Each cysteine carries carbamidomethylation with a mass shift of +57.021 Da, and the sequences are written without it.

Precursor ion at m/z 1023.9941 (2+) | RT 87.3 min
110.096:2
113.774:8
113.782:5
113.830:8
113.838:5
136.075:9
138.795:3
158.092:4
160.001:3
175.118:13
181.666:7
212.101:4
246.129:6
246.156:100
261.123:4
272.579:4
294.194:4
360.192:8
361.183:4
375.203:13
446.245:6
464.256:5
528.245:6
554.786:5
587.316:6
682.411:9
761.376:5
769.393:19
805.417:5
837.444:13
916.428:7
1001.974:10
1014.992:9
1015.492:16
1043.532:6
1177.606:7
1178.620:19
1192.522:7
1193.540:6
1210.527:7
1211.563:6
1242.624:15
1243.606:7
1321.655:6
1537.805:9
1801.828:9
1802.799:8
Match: [-17.0265]-QIYTGYTERDYVTIDAR (prob. 90%)
Modifications: cyclisation to pyroglutamate on the N-terminus
Molecular formula: C91H135N23O31
Monoisotopic mass: 2045.9694 Da
Precursor error: +2.1 ppm
Explained intensity: 47%
Bonds covered: 5 of 16
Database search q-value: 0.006
Protein: Citrate synthase 1 (gltA2, P9WPD5)
Protein's organism: Mycobacterium tuberculosis
Observed mass: 2045.974 Da
Order taken from the database: Q1-E8, R9-D10, Y11-I14
Peak labels: 136.075 is imm(Y) | 158.092 is y1-NH3 | 175.118 is y1 | 246.156 is y2 | 360.192 is a3 | 361.183 is y3 | 528.245 is b5-H2O | 554.786 is y9++ | 837.444 is y7 | 1014.992 is parent-H2O++ | 1015.492 is parent-H2O++ isotope | 1192.522 is b10-H2O | 1210.527 is b10 | 1801.828 is b15

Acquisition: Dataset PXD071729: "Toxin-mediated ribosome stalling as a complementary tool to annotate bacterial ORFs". Species: Mycobacterium tuberculosis H37Rv. The proteins were cleaved with trypsin. What were the spectra measured on? Orbitrap Eclipse.